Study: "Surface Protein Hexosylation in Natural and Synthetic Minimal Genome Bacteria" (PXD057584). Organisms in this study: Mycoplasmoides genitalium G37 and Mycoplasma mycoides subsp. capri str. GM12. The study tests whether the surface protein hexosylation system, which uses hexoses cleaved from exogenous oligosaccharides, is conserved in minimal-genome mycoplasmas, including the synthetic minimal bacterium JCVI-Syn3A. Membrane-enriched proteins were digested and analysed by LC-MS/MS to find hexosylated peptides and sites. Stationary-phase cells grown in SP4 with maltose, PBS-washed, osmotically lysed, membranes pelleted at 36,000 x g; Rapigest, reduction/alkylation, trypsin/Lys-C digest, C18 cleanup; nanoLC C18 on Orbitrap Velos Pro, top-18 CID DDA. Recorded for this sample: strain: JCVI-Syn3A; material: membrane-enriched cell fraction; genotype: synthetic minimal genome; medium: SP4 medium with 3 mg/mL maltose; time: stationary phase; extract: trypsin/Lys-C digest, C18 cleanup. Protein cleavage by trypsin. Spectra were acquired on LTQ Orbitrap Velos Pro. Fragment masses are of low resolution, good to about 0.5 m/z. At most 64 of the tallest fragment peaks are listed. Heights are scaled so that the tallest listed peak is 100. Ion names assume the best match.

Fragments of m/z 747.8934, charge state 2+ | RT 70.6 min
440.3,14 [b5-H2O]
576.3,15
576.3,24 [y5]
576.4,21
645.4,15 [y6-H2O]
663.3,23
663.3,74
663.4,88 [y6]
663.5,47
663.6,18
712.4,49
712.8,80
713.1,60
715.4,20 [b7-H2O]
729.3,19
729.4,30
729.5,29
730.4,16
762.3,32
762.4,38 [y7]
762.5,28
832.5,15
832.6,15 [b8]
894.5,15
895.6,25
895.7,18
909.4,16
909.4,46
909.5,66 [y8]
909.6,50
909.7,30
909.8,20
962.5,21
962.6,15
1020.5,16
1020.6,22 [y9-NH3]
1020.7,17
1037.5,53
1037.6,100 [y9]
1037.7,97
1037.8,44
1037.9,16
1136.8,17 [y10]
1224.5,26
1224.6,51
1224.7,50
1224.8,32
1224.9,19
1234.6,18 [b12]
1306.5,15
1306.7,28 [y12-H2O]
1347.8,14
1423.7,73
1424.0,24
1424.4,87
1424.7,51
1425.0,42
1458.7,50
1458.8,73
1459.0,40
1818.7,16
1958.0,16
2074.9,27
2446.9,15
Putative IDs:
1. IGSTVQFVSSLDNK: 90%
Formula: C65H107N17O23
Precursor error: -0.2 ppm
Matched intensity: 21%
Bond coverage: 7 of 13
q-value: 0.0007
From protein: Transcription elongation factor GreA (greA, Q6MTU9)
Neutral mass: 1493.772 Da